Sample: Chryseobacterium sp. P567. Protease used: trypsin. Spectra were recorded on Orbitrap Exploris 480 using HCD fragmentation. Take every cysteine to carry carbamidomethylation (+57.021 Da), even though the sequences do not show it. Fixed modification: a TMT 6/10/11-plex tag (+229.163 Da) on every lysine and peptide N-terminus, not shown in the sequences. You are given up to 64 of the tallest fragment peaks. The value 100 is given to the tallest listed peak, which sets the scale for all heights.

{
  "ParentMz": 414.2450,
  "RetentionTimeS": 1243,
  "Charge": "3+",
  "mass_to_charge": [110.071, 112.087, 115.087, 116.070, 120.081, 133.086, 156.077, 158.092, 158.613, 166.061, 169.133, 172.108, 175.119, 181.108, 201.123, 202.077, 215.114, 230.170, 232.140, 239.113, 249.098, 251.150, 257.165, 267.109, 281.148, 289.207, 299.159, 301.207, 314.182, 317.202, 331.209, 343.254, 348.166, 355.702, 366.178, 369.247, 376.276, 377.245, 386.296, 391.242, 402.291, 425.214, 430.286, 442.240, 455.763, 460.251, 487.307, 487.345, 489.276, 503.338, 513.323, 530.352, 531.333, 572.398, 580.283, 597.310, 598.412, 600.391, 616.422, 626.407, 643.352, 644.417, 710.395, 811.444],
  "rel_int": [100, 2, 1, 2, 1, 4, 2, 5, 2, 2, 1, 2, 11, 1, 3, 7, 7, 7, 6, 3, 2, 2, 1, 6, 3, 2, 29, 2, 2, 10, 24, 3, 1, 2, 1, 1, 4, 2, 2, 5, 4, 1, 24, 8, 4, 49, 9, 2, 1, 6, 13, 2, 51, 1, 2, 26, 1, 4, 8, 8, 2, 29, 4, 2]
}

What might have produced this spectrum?
* SLTLHEVGR (confidence 99%)

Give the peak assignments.
175.119 -> y1; 232.140 -> y2; 331.209 -> y3; 460.251 -> y4; 597.310 -> y5; 299.159 -> y5²⁺; 710.395 -> y6; 355.702 -> y6²⁺; 811.444 -> y7; 317.202 -> b1; 430.286 -> b2; 531.333 -> b3; 644.417 -> b4; 391.242 -> b5²⁺; 455.763 -> b6²⁺; 158.092 -> y1-NH3; 215.114 -> y2-NH3; 314.182 -> y3-NH3; 442.240 -> y4-H2O; 580.283 -> y5-NH3; 513.323 -> b3-H2O; 626.407 -> b4-H2O; 289.207 -> a1; 402.291 -> a2; 503.338 -> a3; 616.422 -> a4; 239.113 -> int. HE-CO; 249.098 -> int. HE-H2O; 251.150 -> int. LH; 267.109 -> int. HE; 348.166 -> int. HEV-H2O; 366.178 -> int. HEV; 110.071 -> imm. H; 112.087 -> imm. R-NH3; 230.170 -> cleaved tag

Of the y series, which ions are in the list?
y1, y2, y3, y4, y5, y6 and y7.

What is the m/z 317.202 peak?
The peak at m/z 317.202 is the ion b1, which here means the first residue (S), charge 1+.

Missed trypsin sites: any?
No.

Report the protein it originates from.
NAD-dependent epimerase/dehydratase family protein (EG352_10035, A0AAD1DVE0, Chryseobacterium indologenes), residues 184 to 192 (not unique: other genes encoding it, 2).